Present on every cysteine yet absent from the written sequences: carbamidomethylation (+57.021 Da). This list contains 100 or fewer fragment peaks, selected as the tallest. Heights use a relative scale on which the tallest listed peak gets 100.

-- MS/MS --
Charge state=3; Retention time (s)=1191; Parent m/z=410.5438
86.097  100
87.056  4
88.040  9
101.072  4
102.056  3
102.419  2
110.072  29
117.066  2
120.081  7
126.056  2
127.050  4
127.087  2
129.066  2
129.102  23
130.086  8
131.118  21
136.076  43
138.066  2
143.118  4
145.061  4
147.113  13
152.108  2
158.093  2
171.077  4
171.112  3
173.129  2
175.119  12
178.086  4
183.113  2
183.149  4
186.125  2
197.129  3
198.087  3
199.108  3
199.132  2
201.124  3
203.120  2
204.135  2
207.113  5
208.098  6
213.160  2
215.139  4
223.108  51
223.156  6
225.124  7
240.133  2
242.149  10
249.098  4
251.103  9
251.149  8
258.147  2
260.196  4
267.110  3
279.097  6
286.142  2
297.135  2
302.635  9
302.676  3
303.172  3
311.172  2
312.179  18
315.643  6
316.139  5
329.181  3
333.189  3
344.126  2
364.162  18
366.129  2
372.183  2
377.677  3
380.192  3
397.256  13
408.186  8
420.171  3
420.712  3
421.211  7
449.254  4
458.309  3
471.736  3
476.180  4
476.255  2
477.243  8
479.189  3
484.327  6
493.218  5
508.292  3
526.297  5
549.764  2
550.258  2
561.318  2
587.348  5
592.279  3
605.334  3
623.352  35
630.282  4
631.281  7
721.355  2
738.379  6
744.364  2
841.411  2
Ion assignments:
mz,ion
86.097,Imm-L/I
88.040,Imm-D
101.072,Imm-Q
102.056,Imm-E
110.072,Imm-H
129.102,y1-H2O
130.086,y1-NH3
136.076,Imm-Y
147.113,y1
199.132,y3^2
223.108,int. SY-CO
223.156,int. HI-CO
225.124,b2-NH3
242.149,b2
249.098,int. EH-H2O
251.103,int. SY
251.149,int. HI
260.196,y2
267.110,int. EH
279.097,int. YD
303.172,y5-H2O^2
311.172,b3-H2O
312.179,y5^2
329.181,b3
364.162,int. PEH
366.129,int. SYD
380.192,int. EHI
397.256,y3
477.243,int. PEHI
479.189,int. DPEH
508.292,y4-H2O
526.297,y4
549.764,y9-H2O^2
550.258,y9-NH3^2
605.334,y5-H2O
623.352,y5
721.355,y6-NH3
738.379,y6
Call: LQSYDPEHIK 99%
Calculated monoisotopic mass: 1228.6088 Da
Precursor error: +0.6 ppm
Matched intensity: 67%
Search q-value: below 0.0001
Protein: arginine--tRNA ligase (EmuJ_000348100, A0A068XVN0)
Species: Echinococcus multilocularis

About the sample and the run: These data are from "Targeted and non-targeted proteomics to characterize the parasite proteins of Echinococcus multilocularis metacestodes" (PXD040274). The sample was obtained from Echinococcus multilocularis. Proteins were proteolysed with trypsin. Peptide fragmentation: HCD.